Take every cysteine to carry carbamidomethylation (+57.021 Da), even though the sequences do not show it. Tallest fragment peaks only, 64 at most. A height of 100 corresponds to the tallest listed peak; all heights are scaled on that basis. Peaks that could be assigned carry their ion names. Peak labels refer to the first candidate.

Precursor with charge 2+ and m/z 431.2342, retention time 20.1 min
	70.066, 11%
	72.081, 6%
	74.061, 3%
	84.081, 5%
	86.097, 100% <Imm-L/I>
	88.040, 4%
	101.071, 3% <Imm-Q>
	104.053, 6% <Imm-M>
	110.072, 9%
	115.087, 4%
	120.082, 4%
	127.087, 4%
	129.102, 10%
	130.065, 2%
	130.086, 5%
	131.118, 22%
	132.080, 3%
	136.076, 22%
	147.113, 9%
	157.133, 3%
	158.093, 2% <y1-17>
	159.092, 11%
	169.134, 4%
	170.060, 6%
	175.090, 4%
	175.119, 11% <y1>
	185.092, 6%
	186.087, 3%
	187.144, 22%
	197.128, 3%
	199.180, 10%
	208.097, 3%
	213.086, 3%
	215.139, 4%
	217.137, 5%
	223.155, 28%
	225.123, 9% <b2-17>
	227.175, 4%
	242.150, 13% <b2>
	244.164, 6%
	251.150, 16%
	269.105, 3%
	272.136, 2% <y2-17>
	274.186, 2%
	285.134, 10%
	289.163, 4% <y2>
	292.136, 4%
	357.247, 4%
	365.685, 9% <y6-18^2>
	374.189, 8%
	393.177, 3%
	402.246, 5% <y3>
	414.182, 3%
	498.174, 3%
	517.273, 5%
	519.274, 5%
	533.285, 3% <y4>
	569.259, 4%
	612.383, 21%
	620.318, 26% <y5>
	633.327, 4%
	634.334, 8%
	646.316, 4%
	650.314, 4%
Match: LQSMLNR
Confidence: near certain
Alternatives: -
Modifications: none; Calculated monoisotopic mass: 860.4538 Da; Share of listed intensity explained: 35%; Cleavages seen: 5 of 6; From protein: Uncharacterized protein (PSYICH_LOCUS10994, A0A9P0D3R4); Observed mass: 860.454 Da

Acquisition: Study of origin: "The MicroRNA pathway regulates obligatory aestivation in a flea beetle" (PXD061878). Source organism: Psylliodes chrysocephalus. The sample: material: whole body, adult females (pool of 4). Enzyme used for proteolysis: trypsin. Data were collected with HCD fragmentation on Q Exactive.